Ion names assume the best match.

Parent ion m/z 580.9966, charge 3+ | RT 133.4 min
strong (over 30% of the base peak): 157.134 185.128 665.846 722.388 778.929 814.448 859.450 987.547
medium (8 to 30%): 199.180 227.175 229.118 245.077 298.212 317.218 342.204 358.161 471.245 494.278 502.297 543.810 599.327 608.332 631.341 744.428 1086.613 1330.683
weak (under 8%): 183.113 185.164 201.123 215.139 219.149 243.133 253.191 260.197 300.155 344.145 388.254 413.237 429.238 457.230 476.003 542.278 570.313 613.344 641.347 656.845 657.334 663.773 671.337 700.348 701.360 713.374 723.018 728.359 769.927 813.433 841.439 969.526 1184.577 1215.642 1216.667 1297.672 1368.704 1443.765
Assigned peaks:
- 260.197: y(2)+ +IK
- 317.218: y(3)+ +G
- 388.254: y(4)+ +A
- 502.297: y(5)+ +N
- 631.341: y(6)+ +E
- 744.428: y(7)+ +L
- 859.450: y(8)+ +D
- 987.547: y(9)+ +K
- 494.278: y(9)++
- 1086.613: y(10)+ +V
- 543.810: y(10)++
- 608.332: y(11)++ +E
- 1330.683: y(12)+ +D
- 665.846: y(12)++
- 1443.765: y(13)+ +L
- 722.388: y(13)++
- 778.929: y(14)++ +L
- 814.448: y(15)++ +A
- 185.128: b(2)+ +LA
- 298.212: b(3)+ +L
- 841.439: y(8)-H2O+
- 599.327: y(11)-H2O++
- 656.845: y(12)-H2O++
- 657.334: y(12)-NH3++
- 769.927: y(14)-H2O++
- 157.134: a(2)+
- 199.180: internal LL-CO
- 201.123: internal LD-CO
- 215.139: internal LE-CO
- 227.175: internal LL
- 229.118: internal LD
- 243.133: internal LE
- 245.077: internal DE
- 342.204: internal LLD
- 344.145: internal DEV
- 358.161: internal LDE
- 413.237: internal ALLD
- 457.230: internal LDEV
- 471.245: internal LLDE
Ranking:
1) LALLDEVKDLENAGIK (0.99)
Elemental formula: C77H133N19O26
Monoisotopic mass: 1739.9669 Da
Precursor error: +0.6 ppm
Cleavages seen: 14 of 15
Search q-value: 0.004
Species: Aquifex aeolicus
Measured neutral mass: 1739.968 Da
Specificity: one end was not made by the enzyme
Residues whose order the peaks leave open: I15-K16

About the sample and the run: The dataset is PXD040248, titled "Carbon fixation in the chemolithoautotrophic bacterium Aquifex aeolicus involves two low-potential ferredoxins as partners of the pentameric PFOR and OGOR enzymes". In terms of species, the sample is from Aquifex aeolicus. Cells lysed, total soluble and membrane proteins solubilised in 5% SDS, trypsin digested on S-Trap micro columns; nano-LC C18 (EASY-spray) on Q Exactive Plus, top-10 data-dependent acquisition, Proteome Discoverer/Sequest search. Recorded for this sample: strain: VF5; material: cells; medium: SME mineral medium with H2/CO2 and thiosulfate; time: late exponential phase; extract: soluble fraction. Digest: trypsin. Fragmentation was carried out by HCD.